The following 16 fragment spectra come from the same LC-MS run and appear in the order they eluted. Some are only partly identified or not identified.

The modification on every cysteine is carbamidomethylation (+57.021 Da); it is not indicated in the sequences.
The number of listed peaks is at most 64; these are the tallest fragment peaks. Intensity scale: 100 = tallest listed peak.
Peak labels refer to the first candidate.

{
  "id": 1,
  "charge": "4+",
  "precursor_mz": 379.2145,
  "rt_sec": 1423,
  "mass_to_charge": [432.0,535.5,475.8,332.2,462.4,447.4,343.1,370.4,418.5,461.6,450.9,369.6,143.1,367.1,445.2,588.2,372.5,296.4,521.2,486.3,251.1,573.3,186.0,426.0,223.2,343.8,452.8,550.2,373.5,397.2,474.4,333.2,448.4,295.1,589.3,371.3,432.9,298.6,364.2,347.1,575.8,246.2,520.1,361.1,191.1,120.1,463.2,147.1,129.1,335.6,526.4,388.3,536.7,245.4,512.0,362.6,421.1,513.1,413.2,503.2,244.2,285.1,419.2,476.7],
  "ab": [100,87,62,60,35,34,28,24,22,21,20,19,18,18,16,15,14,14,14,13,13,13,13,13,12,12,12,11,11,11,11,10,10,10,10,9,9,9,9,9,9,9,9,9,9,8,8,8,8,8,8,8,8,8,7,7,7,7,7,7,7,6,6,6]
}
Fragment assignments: 535.5: b9 2+; 332.2: y3; 461.6: b8 2+; 445.2: y4; 251.1: b2; 223.2: a2 or y4 2+; 550.2: b5; 397.2: b7 2+; 364.2: b3; 575.8: y10 2+; 120.1: immonium F; 147.1: y1; 421.1: b4
Best match: HIIGEKDEFIGKK
P(correct): 99%
Explained intensity: 26% | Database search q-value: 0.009 | Measured neutral mass: 1512.829 Da

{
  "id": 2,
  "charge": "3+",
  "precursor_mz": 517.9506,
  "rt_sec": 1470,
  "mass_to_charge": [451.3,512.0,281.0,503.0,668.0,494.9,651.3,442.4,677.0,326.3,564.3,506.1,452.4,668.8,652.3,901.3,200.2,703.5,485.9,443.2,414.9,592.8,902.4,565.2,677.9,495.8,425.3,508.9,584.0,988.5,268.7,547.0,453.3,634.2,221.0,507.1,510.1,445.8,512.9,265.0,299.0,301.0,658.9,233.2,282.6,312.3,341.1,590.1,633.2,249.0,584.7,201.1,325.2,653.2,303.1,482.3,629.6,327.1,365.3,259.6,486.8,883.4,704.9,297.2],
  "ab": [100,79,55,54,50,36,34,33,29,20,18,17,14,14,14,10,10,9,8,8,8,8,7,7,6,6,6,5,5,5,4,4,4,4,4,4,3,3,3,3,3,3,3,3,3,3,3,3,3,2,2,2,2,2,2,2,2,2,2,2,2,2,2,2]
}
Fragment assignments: 451.3: y8 2+; 512.0: prec-H2O 3+; 668.0: b13 2+; 494.9: y9 2+; 651.3: b7; 677.0: y13 2+; 326.3: b7 2+; 564.3: b6; 652.3: b7 iso1; 901.3: y8; 200.2: b2; 703.5: y6 or b14 2+; 485.9: y9-H2O 2+; 592.8: y11 2+; 902.4: y8 iso1; 565.2: b6 iso1; 425.3: b9 2+; 988.5: y9; 482.3: b10 2+; 297.2: b3
Best match: AKPAPVSPTNEELAK
P(correct): 99%
Explained intensity: 59% | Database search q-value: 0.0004 | Measured neutral mass: 1550.830 Da

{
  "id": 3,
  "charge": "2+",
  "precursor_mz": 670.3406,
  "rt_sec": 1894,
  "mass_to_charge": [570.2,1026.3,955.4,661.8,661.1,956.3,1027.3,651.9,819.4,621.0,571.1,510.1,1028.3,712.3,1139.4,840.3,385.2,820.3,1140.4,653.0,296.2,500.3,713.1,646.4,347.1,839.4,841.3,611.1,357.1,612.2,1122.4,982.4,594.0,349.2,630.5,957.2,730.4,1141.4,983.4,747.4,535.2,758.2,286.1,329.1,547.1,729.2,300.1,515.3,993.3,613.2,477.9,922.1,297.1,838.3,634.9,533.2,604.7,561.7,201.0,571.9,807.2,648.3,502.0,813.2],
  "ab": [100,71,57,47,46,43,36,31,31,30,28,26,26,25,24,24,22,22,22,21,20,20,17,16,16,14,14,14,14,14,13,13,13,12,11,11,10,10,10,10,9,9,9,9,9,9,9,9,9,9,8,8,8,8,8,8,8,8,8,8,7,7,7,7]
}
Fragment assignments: 570.2: y10 2+; 1026.3: y9; 955.4: y8; 661.1: prec-H2O 2+; 956.3: y8 iso1; 1027.3: y9 iso1; 621.0: y11 2+; 510.1: y4; 712.3: y6; 1139.4: y10; 840.3: y7; 385.2: b4; 1140.4: y10 iso1; 296.2: b3-H2O; 500.3: b5; 347.1: y3; 841.3: y7 iso1; 611.1: y5; 357.1: a4 or y6 2+; 1122.4: b10; 286.1: a3; 329.1: y3-H2O; 729.2: b7; 993.3: b9; 813.2: b8-NH3
Best match: VTLADQTTYEAK
P(correct): 99%
Explained intensity: 57% | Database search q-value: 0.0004 | Measured neutral mass: 1338.667 Da

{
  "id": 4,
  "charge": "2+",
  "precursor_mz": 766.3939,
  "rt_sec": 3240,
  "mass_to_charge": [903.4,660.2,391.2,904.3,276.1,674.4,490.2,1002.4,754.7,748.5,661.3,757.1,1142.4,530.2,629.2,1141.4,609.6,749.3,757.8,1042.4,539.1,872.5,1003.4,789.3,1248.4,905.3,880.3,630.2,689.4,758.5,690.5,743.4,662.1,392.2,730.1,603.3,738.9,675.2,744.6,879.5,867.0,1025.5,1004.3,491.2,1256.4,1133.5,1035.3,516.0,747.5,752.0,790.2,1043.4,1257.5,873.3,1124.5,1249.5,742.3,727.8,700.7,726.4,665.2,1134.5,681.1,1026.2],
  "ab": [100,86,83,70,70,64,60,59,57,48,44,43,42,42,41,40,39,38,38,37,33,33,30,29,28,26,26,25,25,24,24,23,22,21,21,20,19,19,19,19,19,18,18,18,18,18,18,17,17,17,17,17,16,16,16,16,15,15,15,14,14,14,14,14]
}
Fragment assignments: 903.4: y8; 660.2: y6; 391.2: y3; 904.3: y8 iso1; 276.1: y2; 674.4: y12 2+; 490.2: y4; 1002.4: y9; 661.3: y6 iso1; 757.1: prec-H2O 2+; 530.2: b5; 629.2: b6; 1141.4: b11; 1042.4: b10; 872.5: b8; 1003.4: y9 iso1; 789.3: y7; 1248.4: y11; 743.4: b7; 392.2: y3 iso1; 603.3: y5; 1025.5: b10-NH3; 491.2: y4 iso1; 1256.4: b12; 1133.5: y10; 790.2: y7 iso1; 1043.4: b10 iso1; 1257.5: b12 iso1; 1124.5: b11-NH3; 1249.5: y11 iso1; 726.4: b7-NH3; 1134.5: y10 iso1
Best match: IAVDMVNEGIVDTR
P(correct): 99%
Explained intensity: 61% | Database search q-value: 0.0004 | Measured neutral mass: 1530.773 Da

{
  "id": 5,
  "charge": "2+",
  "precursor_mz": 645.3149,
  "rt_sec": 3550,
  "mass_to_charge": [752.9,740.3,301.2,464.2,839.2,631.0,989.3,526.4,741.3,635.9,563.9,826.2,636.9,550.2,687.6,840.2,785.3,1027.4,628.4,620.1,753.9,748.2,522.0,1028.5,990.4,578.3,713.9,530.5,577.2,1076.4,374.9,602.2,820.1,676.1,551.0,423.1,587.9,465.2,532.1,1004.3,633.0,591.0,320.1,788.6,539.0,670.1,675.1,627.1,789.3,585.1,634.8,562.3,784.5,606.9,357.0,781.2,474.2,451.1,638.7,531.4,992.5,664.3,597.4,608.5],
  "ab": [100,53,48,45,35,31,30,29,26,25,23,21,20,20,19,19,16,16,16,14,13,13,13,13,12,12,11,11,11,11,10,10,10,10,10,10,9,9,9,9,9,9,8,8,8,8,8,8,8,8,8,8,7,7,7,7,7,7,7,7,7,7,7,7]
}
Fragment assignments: 740.3: y6; 301.2: y3; 464.2: y4; 839.2: y7; 989.3: b8; 741.3: y6 iso1; 826.2: b7; 550.2: b5; 840.2: y7 iso1; 1027.4: y9; 1028.5: y9 iso1; 990.4: b8 iso1; 577.2: y5; 423.1: a4; 465.2: y4 iso1; 532.1: b5-H2O; 320.1: b3; 451.1: b4
Best match: FDGMVYLYPGK
P(correct): 99%
Explained intensity: 39% | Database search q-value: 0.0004 | Measured neutral mass: 1288.615 Da

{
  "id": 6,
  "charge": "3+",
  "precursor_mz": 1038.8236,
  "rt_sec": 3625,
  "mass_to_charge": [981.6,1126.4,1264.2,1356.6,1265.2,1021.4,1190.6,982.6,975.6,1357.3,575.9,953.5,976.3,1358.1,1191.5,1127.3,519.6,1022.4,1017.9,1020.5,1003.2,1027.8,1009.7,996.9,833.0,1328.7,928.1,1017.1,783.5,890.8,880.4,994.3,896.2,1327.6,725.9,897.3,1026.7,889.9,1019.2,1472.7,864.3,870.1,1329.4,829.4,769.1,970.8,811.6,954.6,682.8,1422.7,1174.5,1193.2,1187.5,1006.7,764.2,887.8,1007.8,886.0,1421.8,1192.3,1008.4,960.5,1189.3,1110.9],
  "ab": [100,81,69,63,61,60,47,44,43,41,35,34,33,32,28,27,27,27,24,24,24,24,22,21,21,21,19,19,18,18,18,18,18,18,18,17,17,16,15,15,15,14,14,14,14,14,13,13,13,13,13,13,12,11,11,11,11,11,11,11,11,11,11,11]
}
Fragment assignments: 981.6: y25 3+; 1126.4: y19 2+; 1264.2: y21 2+; 1356.6: y23 2+; 1190.6: y20 2+; 575.9: y9 2+; 1020.5: y8-NH3; 833.0: y14 2+ or b15 2+; 783.5: y13 2+; 725.9: b13 2+ or y12 2+; 889.9: y15 2+; 864.3: b8; 886.0: y22 3+
Best match: ATTEGQFESQEELVDSNVLPYCNIDKK
P(correct): 90%
Explained intensity: 33% | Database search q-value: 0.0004 | Measured neutral mass: 3113.449 Da

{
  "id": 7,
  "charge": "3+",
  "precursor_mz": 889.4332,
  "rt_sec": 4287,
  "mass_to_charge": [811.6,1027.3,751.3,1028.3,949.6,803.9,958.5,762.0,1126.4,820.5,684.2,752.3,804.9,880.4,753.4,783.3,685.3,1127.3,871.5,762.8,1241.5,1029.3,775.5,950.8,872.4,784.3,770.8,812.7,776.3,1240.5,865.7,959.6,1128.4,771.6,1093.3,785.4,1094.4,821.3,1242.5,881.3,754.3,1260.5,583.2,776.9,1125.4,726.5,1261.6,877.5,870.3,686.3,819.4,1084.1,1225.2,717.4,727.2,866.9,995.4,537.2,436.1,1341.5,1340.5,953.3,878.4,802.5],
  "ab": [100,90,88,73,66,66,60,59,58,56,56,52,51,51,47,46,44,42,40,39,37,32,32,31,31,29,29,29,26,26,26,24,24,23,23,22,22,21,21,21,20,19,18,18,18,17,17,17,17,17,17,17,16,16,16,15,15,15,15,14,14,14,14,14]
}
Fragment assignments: 811.6: y22 3+ or b15-H2O 2+; 1027.3: y9; 751.3: y7; 1028.3: y9 iso1; 958.5: b17 2+; 1126.4: y10; 820.5: b15 2+; 752.3: y7 iso1; 880.4: y8; 1127.3: y10 iso1; 770.8: b14 2+; 881.3: y8 iso1; 1260.5: b23 2+; 726.5: b13-H2O 2+; 870.3: y16 2+; 1225.2: b22 2+
Best match: AYHEQISVPEITTAVFEPSSMMAK
P(correct): 75%
Other contenders: AYHEQLSVPEITTAVFEPSSMMAK, 15%
These differ only by I and L, which have the same mass.
Measured neutral mass: 2665.278 Da

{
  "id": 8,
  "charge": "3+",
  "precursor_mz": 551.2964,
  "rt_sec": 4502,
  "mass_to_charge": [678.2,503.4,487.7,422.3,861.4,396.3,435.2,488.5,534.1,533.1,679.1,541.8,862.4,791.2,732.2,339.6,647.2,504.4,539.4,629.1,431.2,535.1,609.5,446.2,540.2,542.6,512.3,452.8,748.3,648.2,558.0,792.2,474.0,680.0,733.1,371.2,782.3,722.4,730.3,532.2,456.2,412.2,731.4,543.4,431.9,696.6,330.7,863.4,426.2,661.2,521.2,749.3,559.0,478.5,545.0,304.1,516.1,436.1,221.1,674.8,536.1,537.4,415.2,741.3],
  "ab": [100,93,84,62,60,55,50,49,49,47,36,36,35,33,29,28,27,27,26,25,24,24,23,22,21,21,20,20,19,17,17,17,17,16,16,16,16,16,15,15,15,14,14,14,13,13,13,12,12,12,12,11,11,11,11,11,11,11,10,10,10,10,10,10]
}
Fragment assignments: 678.2: y5; 503.4: y8 2+; 487.7: b8 2+; 422.3: b7-H2O 2+; 861.4: b7; 396.3: y6 2+; 435.2: y3; 534.1: b4; 679.1: y5 iso1; 862.4: b7 iso1; 791.2: y6; 647.2: b5; 431.2: b7 2+; 609.5: b10 2+; 452.8: y7 2+; 748.3: b6; 792.2: y6 iso1; 749.3: b6 iso1; 304.1: y2; 436.1: y3 iso1; 674.8: b11 2+
Best match: KYELLTIIQDMER
P(correct): 99%
Explained intensity: 52% | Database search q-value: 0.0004 | Measured neutral mass: 1650.867 Da

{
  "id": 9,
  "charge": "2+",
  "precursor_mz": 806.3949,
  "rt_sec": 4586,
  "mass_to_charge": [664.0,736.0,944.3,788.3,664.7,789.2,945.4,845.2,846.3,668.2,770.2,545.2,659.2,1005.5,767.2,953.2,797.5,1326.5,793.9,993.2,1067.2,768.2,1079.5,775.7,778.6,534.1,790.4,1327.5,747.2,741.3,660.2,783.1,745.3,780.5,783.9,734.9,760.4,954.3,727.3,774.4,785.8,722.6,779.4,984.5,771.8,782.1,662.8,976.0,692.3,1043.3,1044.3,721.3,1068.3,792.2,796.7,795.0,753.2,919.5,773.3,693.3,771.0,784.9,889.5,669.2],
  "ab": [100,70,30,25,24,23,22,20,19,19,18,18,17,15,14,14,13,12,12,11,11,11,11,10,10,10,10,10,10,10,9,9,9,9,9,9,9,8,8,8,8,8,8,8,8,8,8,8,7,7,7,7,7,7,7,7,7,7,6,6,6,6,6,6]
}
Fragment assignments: 664.0: y11 2+; 944.3: y7; 945.4: y7 iso1; 845.2: y6; 668.2: b7; 545.2: y4; 659.2: y5; 767.2: b8; 953.2: b9; 797.5: prec-H2O 2+; 1326.5: y11; 1067.2: b10; 1327.5: y11 iso1; 660.2: y5 iso1; 954.3: b9 iso1; 1043.3: y8; 1068.3: b10 iso1; 669.2: b7 iso1
Best match: DGLPDAVVWNPWDK
P(correct): 90%
Explained intensity: 39% | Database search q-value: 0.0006 | Measured neutral mass: 1610.775 Da

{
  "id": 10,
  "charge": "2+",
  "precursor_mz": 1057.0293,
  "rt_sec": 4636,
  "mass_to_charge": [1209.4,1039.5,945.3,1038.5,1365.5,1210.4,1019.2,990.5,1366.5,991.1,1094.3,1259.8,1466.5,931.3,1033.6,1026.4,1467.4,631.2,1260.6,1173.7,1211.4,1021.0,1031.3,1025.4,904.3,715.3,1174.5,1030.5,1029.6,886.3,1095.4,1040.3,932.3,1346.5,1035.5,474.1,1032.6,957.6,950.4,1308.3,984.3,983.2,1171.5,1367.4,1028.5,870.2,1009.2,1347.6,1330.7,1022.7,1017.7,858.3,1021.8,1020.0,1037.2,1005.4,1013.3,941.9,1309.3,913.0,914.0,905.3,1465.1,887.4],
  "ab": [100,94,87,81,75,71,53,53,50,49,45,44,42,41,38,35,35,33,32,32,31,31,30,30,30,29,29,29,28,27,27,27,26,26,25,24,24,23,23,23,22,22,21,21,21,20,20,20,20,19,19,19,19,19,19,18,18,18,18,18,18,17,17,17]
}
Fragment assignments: 1209.4: y11; 1365.5: y13; 1210.4: y11 iso1; 1019.2: b10; 1366.5: y13 iso1; 1094.3: y10; 1466.5: y14; 931.3: y9; 1467.4: y14 iso1; 904.3: b9; 715.3: y7; 886.3: b9-H2O; 1095.4: y10 iso1; 932.3: y9 iso1; 474.1: y4; 1308.3: y12; 1309.3: y12 iso1; 905.3: b9 iso1; 887.4: b9-H2O iso1
Best match: LGFTDLTGVDYSEGAIDLAR
P(correct): 90%
Explained intensity: 36% | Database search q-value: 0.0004 | Measured neutral mass: 2112.044 Da

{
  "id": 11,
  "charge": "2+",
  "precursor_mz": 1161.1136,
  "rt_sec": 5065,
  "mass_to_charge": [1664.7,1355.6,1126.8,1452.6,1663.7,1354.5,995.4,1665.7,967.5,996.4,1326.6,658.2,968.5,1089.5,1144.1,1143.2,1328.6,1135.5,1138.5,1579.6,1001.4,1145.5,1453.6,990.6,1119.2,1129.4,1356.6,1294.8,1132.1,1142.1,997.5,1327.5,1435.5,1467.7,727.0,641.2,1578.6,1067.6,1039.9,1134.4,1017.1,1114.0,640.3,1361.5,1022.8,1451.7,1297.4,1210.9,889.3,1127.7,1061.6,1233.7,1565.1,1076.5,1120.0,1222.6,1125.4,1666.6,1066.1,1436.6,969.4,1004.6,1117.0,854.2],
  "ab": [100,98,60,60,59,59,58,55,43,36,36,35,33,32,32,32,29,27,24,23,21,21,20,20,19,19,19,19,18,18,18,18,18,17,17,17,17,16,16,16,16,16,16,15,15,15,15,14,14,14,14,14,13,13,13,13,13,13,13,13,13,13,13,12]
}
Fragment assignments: 1663.7: y15; 1354.5: y12; 995.4: y9; 967.5: b9; 996.4: y9 iso1; 1326.6: b12; 658.2: b6; 968.5: b9 iso1; 1327.5: b12 iso1; 1467.7: y13; 641.2: b6-NH3; 640.3: b6-H2O
Best match: EGQVMLPVLPYVPLSPDVPDR
P(correct): 90%
Explained intensity: 26% | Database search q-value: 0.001 | Measured neutral mass: 2320.213 Da

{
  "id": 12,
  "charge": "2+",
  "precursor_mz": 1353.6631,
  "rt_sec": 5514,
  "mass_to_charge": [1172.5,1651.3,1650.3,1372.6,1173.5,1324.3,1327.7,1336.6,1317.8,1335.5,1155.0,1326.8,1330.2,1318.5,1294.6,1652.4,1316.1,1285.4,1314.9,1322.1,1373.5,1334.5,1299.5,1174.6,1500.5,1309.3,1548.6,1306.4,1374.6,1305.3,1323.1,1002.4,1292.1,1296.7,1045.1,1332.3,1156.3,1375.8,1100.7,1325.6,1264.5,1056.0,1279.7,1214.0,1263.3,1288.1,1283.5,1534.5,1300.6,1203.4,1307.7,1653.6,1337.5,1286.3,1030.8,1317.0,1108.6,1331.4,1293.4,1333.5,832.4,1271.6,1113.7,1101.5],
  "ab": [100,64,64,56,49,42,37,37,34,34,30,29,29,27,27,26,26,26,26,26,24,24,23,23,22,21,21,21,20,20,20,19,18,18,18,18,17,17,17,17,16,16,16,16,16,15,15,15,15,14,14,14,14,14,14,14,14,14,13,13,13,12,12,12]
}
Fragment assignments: 1172.5: y11; 1372.6: y13; 1173.5: y11 iso1; 1285.4: y12; 1373.5: y13 iso1; 1334.5: b12; 1002.4: y9; 1296.7: y24 2+; 1534.5: b14; 1203.4: b11-H2O; 1286.3: y12 iso1
Best match: NVSSWNESMDALSIGINQLGLSGWK
P(correct): 90%
Explained intensity: 24% | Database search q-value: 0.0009 | Measured neutral mass: 2705.312 Da

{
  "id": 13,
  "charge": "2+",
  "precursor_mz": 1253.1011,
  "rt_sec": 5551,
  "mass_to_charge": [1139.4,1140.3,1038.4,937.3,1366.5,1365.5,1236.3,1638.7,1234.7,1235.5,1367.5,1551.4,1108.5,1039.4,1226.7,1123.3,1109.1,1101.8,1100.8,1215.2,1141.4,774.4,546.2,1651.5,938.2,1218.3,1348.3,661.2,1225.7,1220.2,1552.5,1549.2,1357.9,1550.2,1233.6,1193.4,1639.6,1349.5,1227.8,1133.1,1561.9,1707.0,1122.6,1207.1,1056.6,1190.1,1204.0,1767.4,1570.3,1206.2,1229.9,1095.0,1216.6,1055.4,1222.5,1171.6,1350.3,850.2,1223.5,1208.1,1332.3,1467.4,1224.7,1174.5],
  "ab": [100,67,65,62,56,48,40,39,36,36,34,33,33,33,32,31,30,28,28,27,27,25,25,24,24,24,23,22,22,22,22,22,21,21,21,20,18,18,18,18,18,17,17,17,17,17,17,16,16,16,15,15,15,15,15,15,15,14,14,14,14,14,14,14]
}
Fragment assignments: 1139.4: y9; 1038.4: y8; 937.3: y7; 1366.5: b12; 1365.5: y11; 1638.7: y13; 1367.5: b12 iso1; 1039.4: y8 iso1; 1123.3: b10-NH3; 774.4: y6; 546.2: y4; 938.2: y7 iso1; 661.2: y5; 1639.6: y13 iso1; 1122.6: y19 2+; 850.2: b8-NH3; 1467.4: b13
Best match: FNFSGNAESWLLTTYLDEELR
P(correct): 99%
Explained intensity: 38% | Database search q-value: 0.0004 | Measured neutral mass: 2504.188 Da

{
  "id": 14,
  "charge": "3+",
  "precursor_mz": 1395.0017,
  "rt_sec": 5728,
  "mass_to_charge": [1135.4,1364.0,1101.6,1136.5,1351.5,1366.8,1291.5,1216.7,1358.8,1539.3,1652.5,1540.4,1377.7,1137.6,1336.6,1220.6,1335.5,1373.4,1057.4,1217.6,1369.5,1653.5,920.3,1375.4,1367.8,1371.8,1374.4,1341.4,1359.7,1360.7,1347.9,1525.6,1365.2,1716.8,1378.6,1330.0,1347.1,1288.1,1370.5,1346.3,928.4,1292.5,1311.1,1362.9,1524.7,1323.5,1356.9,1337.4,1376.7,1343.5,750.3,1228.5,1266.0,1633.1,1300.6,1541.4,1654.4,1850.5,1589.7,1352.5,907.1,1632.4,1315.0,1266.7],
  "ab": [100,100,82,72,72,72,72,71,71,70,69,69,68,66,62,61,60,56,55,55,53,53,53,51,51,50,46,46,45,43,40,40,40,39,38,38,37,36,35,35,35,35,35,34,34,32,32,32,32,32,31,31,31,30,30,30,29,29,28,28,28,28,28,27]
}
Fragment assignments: 1135.4: b12; 1136.5: b12 iso1; 1216.7: b23 2+; 1539.3: y14; 1652.5: y15; 1540.4: y14 iso1; 1336.6: y12 iso1; 1335.5: y12; 1653.5: y15 iso1; 920.3: b9; 1524.7: y27 2+; 750.3: b7; 1266.0: b24 2+; 1589.7: b16; 907.1: y8; 1632.4: y30 2+
Best match: LQQDPPAGISGAPQDNNIMLWNAVIFGPDDTPWDGGTFK
P(correct): 60%
Other contenders: another sequence or form, 40%
Measured neutral mass: 4181.983 Da

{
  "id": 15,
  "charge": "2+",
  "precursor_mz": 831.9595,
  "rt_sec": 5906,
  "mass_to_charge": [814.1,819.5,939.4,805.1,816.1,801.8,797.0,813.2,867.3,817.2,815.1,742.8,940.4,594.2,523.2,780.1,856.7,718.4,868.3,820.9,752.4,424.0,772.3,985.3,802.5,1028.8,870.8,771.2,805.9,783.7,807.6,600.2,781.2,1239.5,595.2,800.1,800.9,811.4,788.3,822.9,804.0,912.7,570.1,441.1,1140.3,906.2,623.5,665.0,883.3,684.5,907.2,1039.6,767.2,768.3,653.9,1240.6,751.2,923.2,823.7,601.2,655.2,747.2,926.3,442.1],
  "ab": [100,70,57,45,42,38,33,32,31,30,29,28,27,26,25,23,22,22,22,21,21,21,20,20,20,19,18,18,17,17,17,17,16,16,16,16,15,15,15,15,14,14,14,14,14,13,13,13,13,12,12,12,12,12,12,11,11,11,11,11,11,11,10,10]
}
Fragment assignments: 867.3: y7; 594.2: y5; 523.2: y4; 868.3: y7 iso1; 424.0: y3; 1239.5: b11; 822.9: prec-H2O 2+; 570.1: b5; 883.3: b8; 1240.6: b11 iso1; 655.2: a6
Best match: LILDDLLSWAVNYK
P(correct): 90%
Explained intensity: 15% | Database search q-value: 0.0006 | Measured neutral mass: 1661.904 Da

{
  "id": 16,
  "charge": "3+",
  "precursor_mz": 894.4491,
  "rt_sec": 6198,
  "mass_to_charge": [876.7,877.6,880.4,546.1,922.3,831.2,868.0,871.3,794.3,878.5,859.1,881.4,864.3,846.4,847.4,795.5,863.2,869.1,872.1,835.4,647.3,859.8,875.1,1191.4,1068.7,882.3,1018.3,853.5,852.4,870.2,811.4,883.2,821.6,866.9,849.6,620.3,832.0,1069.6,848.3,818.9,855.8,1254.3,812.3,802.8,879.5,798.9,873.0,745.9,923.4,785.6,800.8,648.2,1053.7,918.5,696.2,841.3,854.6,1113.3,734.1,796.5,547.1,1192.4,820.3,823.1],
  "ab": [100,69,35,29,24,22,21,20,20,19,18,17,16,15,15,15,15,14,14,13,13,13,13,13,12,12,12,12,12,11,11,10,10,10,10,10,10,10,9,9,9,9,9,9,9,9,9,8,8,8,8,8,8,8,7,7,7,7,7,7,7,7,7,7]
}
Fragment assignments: 880.4: b15 2+; 546.1: y4; 922.3: y7; 871.3: b15-H2O 2+; 794.3: y6; 647.3: y5; 1191.4: b10; 1068.7: b18 2+; 852.4: y14 2+; 745.9: y12 2+; 923.4: y7 iso1; 696.2: y11 2+; 734.1: b6; 547.1: y4 iso1; 1192.4: b10 iso1
Best match: VEDLYNLMNVVLQEVQFTDQQR
P(correct): 90%
Explained intensity: 24% | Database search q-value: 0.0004 | Measured neutral mass: 2680.325 Da

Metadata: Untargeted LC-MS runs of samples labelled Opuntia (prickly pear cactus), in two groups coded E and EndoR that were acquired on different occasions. Digestion: trypsin. Peptides were fragmented with CID. Fragment masses are of low resolution, good to about 0.5 m/z.